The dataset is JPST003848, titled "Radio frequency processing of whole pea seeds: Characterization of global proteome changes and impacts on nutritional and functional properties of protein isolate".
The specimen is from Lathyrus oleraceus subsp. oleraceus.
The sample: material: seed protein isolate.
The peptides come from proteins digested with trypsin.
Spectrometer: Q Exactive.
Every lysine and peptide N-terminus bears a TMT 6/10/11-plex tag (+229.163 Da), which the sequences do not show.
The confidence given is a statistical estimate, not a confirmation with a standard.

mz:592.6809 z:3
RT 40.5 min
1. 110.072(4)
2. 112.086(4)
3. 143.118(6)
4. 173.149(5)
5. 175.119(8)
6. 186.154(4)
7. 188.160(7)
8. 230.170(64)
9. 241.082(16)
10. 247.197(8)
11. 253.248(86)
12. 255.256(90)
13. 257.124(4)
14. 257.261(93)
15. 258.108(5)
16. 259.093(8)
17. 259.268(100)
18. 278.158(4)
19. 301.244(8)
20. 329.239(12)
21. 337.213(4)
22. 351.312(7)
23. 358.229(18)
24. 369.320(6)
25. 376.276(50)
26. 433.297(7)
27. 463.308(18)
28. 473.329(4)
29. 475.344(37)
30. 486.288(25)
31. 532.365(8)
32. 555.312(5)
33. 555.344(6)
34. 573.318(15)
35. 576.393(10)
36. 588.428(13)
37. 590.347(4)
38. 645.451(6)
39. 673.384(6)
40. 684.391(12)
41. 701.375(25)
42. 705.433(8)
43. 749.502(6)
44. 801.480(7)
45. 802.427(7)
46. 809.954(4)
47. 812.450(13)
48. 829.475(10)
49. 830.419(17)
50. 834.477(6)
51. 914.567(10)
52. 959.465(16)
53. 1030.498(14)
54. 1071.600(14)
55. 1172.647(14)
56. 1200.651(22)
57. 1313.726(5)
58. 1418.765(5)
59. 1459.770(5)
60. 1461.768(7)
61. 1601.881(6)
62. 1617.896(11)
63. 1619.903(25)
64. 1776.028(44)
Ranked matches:
1) VSREQIEELSK | 0.99
Error: +0.8 ppm; Intensity explained: 30%; Cleavages seen: 7 of 10; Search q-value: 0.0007; Measured neutral mass: 1775.021 Da; Order not fixed by the main ion series: S2-Q5
Fragment annotation:
- whole tag, 230.170
- y1, 376.276
- precursor, 1776.028
- b8, 1200.651
- y2, 463.308
- b7, 1071.600
- a8, 1172.647
- b5-NH3, 812.450
- b1, 329.239
- b4-NH3, 684.391
- y3, 576.393
- b5, 829.475
- a1, 301.244
- y4, 705.433
- a5, 801.480
- b3-NH3, 555.344
- y5, 834.477
- b9, 1313.726
- immonium R-NH3, 112.086